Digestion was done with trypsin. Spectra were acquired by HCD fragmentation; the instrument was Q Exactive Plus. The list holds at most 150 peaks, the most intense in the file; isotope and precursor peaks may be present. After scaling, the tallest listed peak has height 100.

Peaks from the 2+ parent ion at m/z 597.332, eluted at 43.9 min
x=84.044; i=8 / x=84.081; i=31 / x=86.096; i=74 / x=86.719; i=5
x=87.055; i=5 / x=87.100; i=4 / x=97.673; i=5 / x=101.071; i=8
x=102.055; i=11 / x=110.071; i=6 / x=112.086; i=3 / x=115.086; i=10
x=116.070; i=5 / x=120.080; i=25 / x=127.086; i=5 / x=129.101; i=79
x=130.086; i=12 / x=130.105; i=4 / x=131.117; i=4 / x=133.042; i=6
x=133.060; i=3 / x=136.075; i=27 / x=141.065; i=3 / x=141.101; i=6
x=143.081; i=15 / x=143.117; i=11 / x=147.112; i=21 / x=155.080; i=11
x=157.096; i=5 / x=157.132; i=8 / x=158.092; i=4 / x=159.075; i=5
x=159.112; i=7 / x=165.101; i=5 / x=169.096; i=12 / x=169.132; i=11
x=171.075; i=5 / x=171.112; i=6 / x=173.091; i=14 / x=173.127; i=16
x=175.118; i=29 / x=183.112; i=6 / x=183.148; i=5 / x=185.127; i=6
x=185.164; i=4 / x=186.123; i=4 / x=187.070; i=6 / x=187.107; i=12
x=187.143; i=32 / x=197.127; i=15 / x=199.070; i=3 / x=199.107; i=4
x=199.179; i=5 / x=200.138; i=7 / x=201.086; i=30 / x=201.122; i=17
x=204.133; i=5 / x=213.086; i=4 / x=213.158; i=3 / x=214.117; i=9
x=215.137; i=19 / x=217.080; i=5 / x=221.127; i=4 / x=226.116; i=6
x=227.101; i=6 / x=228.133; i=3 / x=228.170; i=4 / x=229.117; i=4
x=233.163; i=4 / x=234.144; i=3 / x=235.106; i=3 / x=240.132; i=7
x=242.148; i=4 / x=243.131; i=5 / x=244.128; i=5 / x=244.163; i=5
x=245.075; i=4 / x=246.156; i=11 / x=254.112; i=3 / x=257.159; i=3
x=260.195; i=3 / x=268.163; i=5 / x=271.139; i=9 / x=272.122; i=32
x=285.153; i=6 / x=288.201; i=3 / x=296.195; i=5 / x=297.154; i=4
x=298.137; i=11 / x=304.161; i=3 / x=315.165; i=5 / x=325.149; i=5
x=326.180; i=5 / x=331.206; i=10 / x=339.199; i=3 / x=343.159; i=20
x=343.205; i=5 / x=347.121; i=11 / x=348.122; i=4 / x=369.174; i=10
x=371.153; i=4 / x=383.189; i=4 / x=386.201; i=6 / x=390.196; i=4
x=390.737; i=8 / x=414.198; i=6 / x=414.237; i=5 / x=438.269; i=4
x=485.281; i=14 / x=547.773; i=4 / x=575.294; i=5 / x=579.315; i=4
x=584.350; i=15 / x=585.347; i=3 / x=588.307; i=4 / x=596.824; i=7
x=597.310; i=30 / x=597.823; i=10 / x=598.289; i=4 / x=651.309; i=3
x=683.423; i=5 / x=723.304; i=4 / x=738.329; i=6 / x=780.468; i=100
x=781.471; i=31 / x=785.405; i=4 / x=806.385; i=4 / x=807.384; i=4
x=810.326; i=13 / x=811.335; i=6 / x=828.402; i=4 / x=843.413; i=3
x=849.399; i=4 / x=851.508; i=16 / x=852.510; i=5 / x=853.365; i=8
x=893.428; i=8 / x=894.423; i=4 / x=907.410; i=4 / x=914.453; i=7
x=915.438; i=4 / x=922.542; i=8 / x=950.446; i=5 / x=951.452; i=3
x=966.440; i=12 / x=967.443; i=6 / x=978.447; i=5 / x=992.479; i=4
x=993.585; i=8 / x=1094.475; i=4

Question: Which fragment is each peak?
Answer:
175.118  y1 +R
246.156  y2 +A
343.205  y3 +P
414.237  y4 +A
485.281  y5 +A
584.350  y6 +V
683.423  y7 +V
780.468  y8 +P
390.737  y8^2
851.508  y9 +A
922.542  y10 +A
993.585  y11 +A
201.086  b2 +AE
272.122  b3 +A
343.159  b4 +A
414.198  b5 +A
158.092  y1-17
326.180  y3-17
254.112  b3-18
325.149  b4-18
173.091  a2
244.128  a3
315.165  a4
386.201  a5
214.117  int AAA
240.132  int AAP
242.148  int VAA
268.163  int APV
296.195  int PVV
339.199  int AAPV
438.269  int PVVAA
84.044  imm E-18
102.055  imm E
112.086  imm R-17
585.347  y6 isotope
781.471  y8 isotope
852.510  y9 isotope

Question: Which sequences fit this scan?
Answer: AEAAAPVVAAPAR
Est. probability: 90%

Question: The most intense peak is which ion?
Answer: m/z 780.468 is labelled y8, which refers to the last 8 residues (PVVAAPAR), charge 1+.

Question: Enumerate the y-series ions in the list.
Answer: y1, y2, y3, y4, y5, y6, y7, y8, y9, y10 and y11.

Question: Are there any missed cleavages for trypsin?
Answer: Count: 0.